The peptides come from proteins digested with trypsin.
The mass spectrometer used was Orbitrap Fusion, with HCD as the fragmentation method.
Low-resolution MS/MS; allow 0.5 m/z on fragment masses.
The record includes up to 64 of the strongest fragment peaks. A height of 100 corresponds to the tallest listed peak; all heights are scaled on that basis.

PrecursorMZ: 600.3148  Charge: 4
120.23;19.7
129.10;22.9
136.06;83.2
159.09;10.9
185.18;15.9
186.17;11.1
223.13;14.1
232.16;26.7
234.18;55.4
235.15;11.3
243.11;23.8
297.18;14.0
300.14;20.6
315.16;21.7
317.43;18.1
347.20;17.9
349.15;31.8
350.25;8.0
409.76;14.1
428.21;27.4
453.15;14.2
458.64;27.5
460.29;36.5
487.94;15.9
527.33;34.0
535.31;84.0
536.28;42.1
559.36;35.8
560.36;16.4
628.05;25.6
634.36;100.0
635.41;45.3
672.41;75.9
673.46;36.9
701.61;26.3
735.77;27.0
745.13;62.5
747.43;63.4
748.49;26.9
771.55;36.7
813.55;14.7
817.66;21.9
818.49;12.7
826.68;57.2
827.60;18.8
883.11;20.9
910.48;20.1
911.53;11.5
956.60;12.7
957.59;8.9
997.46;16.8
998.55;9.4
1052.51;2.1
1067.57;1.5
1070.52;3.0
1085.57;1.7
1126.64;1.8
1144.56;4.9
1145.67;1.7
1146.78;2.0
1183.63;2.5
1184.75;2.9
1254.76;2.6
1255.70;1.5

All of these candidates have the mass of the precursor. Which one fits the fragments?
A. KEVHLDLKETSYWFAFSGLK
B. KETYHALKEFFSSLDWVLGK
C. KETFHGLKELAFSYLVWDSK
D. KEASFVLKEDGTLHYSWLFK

KETFHGLKELAFSYLVWDSK, choice C.

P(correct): 99%
What each peak is:
mz,ion
120.23,immonium F
129.10,y1-H2O
136.06,immonium Y
159.09,immonium W
234.18,y2
349.15,y3
350.25,y3 M+1
535.31,y4
628.05,b11++
634.36,y5
635.41,y5 M+1
672.41,a6
701.61,b12++
745.13,b13++
747.43,y6
748.49,y6 M+1
813.55,b7
817.66,b14-H2O++
826.68,b14++
883.11,b15++
910.48,y7
911.53,y7 M+1
997.46,y8
998.55,y8 M+1
1052.51,b9-H2O
1070.52,b9
1144.56,y9
1145.67,y9 M+1
1183.63,b10
1254.76,b11
1255.70,b11 M+1